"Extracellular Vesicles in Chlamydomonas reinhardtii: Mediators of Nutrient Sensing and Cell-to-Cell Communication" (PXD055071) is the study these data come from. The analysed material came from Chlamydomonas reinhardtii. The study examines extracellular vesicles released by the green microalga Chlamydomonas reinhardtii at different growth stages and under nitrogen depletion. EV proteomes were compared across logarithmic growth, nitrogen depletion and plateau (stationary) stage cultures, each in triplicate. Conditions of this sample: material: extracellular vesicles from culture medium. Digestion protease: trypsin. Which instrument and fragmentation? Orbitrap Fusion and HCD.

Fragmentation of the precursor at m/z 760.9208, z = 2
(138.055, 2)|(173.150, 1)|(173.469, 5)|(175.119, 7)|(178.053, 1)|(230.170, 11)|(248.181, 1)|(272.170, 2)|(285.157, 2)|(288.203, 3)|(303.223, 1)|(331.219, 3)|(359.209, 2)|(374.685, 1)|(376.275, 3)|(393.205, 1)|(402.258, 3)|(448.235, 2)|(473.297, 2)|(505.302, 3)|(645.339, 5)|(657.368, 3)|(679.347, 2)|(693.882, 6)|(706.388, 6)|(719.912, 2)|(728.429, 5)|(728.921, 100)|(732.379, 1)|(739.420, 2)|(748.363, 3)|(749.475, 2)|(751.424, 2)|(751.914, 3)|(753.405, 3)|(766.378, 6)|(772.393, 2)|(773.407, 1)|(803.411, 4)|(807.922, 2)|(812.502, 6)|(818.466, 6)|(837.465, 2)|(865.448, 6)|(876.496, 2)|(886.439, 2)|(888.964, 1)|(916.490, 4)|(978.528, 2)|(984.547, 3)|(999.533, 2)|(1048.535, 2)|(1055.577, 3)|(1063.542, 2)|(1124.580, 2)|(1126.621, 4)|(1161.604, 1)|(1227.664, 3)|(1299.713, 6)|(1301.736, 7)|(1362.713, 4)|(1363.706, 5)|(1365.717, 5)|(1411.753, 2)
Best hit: [TMT6plex]-TAAGDSALM[Oxidation]LAVR
Posterior probability: 90%
Alternatives: none in contention
Calculated monoisotopic mass: 1519.8231 Da | Error: +2.6 ppm | Cleavages seen: 9 of 12 | From protein: Uncharacterized protein (CHLRE_04g215250v5, A0A2K3DTS5) | Residues: 1734-1746 | Order not fixed by the main ion series: G4-D5, L10-V12
Annotated peaks:
ion	m/z
y1	175.119
y8	876.496
y10	1048.535
b1	331.219
b2	402.258
b3	473.297
b5	645.339
b6	732.379
b7	803.411
b8	916.490
b9	1063.542
y8-CH4SO	812.502
y10-CH4SO	984.547
y12-CH4SO	1126.621
b9-CH4SO	999.533
a1	303.223
precursor-CH4SO++	728.921
precursor-H2O++	751.914
cleaved tag	230.170